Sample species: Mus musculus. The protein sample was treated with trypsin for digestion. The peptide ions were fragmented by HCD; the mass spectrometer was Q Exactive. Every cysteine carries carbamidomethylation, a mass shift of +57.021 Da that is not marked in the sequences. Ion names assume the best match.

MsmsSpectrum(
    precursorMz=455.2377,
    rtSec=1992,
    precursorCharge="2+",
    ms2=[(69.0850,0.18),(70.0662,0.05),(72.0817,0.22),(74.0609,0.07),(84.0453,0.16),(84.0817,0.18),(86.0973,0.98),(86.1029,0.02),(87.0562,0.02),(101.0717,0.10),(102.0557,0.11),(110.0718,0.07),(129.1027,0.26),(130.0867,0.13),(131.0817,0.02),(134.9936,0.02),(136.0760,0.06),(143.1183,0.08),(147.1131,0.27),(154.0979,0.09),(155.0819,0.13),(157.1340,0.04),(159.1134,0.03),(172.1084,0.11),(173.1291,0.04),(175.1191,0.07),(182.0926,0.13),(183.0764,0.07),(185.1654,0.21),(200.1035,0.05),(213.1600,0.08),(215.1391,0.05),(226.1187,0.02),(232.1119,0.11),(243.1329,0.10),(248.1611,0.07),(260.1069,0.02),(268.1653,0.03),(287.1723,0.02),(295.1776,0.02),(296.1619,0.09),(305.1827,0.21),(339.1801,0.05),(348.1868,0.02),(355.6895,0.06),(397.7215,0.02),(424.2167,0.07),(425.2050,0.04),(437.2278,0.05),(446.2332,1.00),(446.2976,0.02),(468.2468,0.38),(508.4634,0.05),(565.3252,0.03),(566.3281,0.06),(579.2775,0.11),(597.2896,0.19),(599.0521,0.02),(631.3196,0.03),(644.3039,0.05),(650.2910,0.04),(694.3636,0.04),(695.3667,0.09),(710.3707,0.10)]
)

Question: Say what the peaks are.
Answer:
74.0609,Imm-T
84.0453,Imm-E-H2O
84.0817,Imm-K-NH3
86.0973,Imm-L/I
101.0717,a1
102.0557,Imm-E
129.1027,y1-H2O
130.0867,y1-NH3
136.0760,Imm-Y
147.1131,y1
172.1084,a2
182.0926,b2-H2O
183.0764,b2-NH3
200.1035,b2
215.1391,int(LE-CO)
243.1329,int(LE)
248.1611,y2
287.1723,y3-H2O
295.1776,b3-H2O
296.1619,b3-NH3
305.1827,y3
355.6895,y6^2
424.2167,b4-H2O
425.2050,b4-NH3
446.2332,precursor-H2O^2
468.2468,y4
579.2775,y5-H2O
597.2896,y5
644.3039,b6-H2O
710.3707,y6

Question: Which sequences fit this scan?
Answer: QALEYGTK (very strong)